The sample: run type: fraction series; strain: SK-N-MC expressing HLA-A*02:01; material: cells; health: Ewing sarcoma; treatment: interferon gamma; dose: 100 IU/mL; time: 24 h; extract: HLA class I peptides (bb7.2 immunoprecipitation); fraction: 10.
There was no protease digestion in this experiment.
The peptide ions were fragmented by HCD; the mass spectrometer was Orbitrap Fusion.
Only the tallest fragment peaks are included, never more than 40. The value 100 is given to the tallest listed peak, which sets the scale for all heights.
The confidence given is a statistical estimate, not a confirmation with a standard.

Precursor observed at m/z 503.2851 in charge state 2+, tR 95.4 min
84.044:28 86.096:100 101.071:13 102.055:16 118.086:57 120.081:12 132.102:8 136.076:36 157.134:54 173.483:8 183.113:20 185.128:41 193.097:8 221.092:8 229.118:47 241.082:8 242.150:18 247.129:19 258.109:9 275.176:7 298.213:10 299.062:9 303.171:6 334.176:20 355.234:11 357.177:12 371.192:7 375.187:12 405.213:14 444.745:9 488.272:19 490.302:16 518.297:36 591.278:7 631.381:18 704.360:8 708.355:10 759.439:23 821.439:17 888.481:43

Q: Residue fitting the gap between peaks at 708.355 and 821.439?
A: The peaks are 113.084 apart, matching leucine or isoleucine (L/I) with residue mass 113.084.

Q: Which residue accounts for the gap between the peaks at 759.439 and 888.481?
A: The observed gap, 129.042, agrees with the residue mass of glutamate (E), 129.043.

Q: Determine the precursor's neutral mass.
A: 1004.556 Da. Working: subtract the proton mass 1.00728 from the m/z, then multiply by 2.

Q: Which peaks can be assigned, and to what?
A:
118.086 → y1
247.129 → y2
375.187 → y3
488.272 → y4
708.355 → y6
821.439 → y7
185.128 → b2
298.213 → b3
355.234 → b4
518.297 → b5
631.381 → b6
759.439 → b7
888.481 → b8
229.118 → y2-H2O
357.177 → y3-H2O
157.134 → a2
490.302 → a5
193.097 → int GY-CO
221.092 → int GY
242.150 → int LQ
258.109 → int QE
334.176 → int LGY
371.192 → int LQE
405.213 → int YLQ
84.044 → immonium E-H2O
86.096 → immonium L/I
101.071 → immonium Q
102.055 → immonium E
136.076 → immonium Y

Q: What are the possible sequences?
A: ALLGYLQEV - 0.99

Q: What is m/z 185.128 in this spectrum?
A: Assignment for m/z 185.128: b2, i.e. the first 2 residues (AL), charge 1+.

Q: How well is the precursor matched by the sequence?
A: The calculated m/z comes out at 503.2844, for an error of +1.4 ppm.